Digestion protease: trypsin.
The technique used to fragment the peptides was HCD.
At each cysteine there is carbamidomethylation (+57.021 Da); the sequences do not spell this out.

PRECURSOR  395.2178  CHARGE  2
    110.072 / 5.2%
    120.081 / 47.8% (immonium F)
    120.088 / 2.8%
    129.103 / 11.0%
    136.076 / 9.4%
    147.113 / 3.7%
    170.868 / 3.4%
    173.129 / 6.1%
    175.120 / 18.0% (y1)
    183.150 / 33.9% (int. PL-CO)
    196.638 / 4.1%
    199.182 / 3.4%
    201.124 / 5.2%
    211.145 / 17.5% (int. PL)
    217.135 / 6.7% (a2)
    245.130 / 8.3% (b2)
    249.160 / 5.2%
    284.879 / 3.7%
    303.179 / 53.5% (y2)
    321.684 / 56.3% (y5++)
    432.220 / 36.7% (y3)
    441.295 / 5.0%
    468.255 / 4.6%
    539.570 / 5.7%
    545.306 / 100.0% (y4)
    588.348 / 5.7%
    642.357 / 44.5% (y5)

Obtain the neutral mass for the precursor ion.
788.421 Da [(m/z − 1.00728) × 2].

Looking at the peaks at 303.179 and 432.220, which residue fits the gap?
Observed 129.041, residue mass 129.043, matched to glutamate (E).

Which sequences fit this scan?
1. FPLEQR	firm

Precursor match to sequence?
A theoretical m/z of 395.2163 puts the error at +3.7 ppm.